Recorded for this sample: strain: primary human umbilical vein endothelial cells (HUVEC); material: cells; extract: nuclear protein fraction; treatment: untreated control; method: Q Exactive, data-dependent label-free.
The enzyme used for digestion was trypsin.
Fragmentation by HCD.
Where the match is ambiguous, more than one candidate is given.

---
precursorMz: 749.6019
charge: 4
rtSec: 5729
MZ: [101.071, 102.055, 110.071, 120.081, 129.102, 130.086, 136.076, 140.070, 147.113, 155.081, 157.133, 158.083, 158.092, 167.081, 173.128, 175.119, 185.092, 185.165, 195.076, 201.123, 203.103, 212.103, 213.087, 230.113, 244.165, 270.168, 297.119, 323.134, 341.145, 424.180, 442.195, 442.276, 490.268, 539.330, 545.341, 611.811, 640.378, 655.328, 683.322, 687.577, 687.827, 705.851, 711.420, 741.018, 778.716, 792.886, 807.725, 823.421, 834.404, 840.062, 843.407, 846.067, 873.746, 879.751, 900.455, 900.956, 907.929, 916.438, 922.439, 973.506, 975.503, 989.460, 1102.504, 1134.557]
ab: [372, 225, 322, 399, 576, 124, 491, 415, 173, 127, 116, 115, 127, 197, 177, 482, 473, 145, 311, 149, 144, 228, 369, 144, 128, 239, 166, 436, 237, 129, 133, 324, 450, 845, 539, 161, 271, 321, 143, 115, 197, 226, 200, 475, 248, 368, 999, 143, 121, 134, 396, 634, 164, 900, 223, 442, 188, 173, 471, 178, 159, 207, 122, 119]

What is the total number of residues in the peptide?
27 residues long.

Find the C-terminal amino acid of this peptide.
R (arginine).

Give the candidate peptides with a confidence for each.
1. ETQTDSISRYETSSTSAGDRYDSLLGR (almost certain)

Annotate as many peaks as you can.
y1+ at 175.119 | y5+ at 545.341 | y8++ at 490.268 | y11++ at 611.811 | y12++ at 655.328 | y13++ at 705.851 | y15++ at 792.886 | y16++ at 843.407 | y17++ at 907.929 | y18++ at 989.460 | y20+++ at 741.018 | y21+++ at 778.716 | y22+++ at 807.725 | y23+++ at 846.067 | y24+++ at 879.751 | y25+++ at 922.439 | y1-NH3+ at 158.092 | y10-NH3+ at 1134.557 | y16-H2O++ at 834.404 | y20-NH3++ at 1102.504 | b2-H2O+ at 213.087 | b3-H2O+ at 341.145 | b4-H2O+ at 442.195 | a1+ at 102.055 | a2+ at 203.103 | SI-CO internal at 173.128 | SI internal at 201.123 | TQ-H2O internal at 212.103 | TQ internal at 230.113 | Imm-Q at 101.071 | Imm-Y at 136.076

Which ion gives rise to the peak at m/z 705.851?
At m/z 705.851 the ion is y13++, which denotes the last 13 residues (TSAGDRYDSLLGR), charge 2+.

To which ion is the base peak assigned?
m/z 807.725 is identified as y22+++, representing the last 22 residues (SISRYETSSTSAGDRYDSLLGR), charge 3+.

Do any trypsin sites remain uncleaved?
2 found, after R9 and R20.

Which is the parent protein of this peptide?
Protein phosphatase 1 regulatory subunit 12A (PPP1R12A, O14974), residues 881 to 907.